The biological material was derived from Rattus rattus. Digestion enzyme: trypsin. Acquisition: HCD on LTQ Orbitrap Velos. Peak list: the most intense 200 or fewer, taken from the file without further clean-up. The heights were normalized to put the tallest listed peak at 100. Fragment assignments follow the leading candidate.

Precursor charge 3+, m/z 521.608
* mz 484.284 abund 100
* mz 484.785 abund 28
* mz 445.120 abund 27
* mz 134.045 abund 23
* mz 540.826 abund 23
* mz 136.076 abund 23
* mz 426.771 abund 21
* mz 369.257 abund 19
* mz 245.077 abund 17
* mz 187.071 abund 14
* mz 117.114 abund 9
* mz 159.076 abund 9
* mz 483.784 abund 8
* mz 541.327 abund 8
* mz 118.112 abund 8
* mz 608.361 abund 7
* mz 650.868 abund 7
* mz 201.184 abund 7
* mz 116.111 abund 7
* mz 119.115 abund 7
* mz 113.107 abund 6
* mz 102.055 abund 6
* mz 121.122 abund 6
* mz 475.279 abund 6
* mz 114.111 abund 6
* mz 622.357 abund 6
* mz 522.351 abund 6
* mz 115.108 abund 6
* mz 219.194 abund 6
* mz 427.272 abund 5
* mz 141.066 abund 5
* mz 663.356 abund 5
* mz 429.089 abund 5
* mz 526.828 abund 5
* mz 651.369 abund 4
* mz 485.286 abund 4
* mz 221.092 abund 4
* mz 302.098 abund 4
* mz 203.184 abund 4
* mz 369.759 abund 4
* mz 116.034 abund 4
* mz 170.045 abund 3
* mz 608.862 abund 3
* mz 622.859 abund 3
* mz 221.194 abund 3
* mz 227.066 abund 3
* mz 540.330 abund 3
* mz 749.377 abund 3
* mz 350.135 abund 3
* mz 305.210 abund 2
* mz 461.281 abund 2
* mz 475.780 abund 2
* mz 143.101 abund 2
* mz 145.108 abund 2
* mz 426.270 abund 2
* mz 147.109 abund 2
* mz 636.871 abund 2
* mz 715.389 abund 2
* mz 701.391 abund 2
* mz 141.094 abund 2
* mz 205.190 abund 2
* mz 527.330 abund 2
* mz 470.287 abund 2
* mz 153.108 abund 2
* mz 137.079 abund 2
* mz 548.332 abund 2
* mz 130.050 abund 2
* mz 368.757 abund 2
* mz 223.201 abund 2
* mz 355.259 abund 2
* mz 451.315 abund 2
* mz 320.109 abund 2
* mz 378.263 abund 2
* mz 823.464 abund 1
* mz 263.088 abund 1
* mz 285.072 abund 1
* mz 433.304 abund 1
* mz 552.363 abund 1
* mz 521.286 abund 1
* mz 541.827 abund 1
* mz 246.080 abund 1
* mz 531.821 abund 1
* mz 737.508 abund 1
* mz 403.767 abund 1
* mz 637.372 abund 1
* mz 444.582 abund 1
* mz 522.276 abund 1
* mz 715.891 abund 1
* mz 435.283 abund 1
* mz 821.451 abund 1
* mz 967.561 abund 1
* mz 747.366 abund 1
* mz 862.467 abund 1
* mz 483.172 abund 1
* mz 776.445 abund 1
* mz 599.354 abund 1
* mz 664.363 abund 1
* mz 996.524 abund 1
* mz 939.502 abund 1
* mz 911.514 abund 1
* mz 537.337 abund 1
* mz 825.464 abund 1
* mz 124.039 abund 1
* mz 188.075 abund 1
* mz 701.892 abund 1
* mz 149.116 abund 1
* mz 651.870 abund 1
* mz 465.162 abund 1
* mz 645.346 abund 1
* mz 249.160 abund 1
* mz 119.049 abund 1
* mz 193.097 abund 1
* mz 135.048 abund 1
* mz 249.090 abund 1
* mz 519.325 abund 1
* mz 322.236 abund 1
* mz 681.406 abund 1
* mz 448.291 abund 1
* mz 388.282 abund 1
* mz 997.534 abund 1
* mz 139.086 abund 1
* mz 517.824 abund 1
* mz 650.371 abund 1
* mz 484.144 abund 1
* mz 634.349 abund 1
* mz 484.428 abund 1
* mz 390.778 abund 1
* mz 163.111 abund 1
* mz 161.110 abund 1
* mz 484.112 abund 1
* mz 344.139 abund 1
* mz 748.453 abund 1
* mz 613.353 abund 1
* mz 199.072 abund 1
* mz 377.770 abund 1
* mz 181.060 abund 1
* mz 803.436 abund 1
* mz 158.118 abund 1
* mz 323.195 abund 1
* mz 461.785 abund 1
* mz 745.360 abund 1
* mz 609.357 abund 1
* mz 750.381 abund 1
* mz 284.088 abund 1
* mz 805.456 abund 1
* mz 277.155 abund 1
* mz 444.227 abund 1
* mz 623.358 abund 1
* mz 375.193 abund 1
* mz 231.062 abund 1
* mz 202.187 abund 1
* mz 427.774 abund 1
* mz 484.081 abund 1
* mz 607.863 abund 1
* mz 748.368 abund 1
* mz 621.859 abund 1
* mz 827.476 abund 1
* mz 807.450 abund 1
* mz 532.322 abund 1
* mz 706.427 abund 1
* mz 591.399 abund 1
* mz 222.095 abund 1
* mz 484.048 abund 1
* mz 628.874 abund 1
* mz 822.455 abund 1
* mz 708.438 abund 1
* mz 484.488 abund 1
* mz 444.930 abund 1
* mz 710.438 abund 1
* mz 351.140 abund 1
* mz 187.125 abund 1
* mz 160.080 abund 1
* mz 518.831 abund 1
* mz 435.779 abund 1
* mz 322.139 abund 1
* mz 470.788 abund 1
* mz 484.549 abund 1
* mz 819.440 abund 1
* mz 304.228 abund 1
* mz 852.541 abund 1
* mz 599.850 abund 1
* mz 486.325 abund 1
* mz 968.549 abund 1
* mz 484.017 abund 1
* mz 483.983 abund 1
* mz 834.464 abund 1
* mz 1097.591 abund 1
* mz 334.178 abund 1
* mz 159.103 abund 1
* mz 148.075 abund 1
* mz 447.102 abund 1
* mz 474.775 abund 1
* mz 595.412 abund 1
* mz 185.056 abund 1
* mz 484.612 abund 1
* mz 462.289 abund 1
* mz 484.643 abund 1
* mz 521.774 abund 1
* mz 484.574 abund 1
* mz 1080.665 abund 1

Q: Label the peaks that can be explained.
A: 102.055 imm(E), 113.107 tag reporter, 114.111 tag reporter, 115.108 tag reporter, 116.034 y1-H2O, 116.111 tag reporter, 117.114 tag reporter, 118.112 tag reporter, 119.115 tag reporter, 121.122 tag reporter, 134.045 y1, 135.048 y1 iso1, 136.076 imm(Y), 137.079 imm(Y) iso1, 159.076 int(GE-CO), 160.080 int(GE-CO) iso1, 187.071 int(GE), 188.075 int(GE) iso1, 193.097 int(YG-CO), 221.092 int(YG), 222.095 int(YG) iso1, 231.062 int(N[Deamidated]D), 245.077 y2-H2O, 246.080 y2-H2O iso1, 249.160 int(IY-CO), 263.088 y2, 277.155 int(IY), 302.098 y3-H2O, 305.210 cleaved tag, 320.109 y3, 334.178 int(IYG), 344.139 int(N[Deamidated]DI), 350.135 int(YGE), 351.140 int(YGE) iso1, 369.257 b1^2+, 369.759 b1^2+ iso1, 426.771 b2^2+, 427.272 b2^2+ iso1, 427.774 b2^2+ iso2, 465.162 y4-H2O, 475.279 b3-H2O^2+, 475.780 b3-H2O^2+ iso1, 483.172 y4, 484.284 b3^2+, 531.821 b4-H2O^2+, 532.322 b4-H2O^2+ iso1, 540.826 b4^2+, 541.327 b4^2+ iso1, 541.827 b4^2+ iso2, 613.353 b5-H2O^2+, 622.357 b5^2+, 622.859 b5^2+ iso1, 623.358 b5^2+ iso2, 650.868 b6^2+, 651.369 b6^2+ iso1, 651.870 b6^2+ iso2, 715.389 b7^2+, 715.891 b7^2+ iso1, 737.508 b1, 852.541 b2, 967.561 b3, 968.549 b3 iso1

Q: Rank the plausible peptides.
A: [iTRAQ8plex]-K[iTRAQ8plex]N[Deamidated]DIYGED
Certainty: firm, 98%

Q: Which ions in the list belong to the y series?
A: y1, y2, y3 and y4.

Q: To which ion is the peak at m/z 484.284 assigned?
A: m/z 484.284 = b3^2+; the first 3 residues (KND), charge 2+.

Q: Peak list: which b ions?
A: b1, b2, b3, b4, b5, b6 and b7.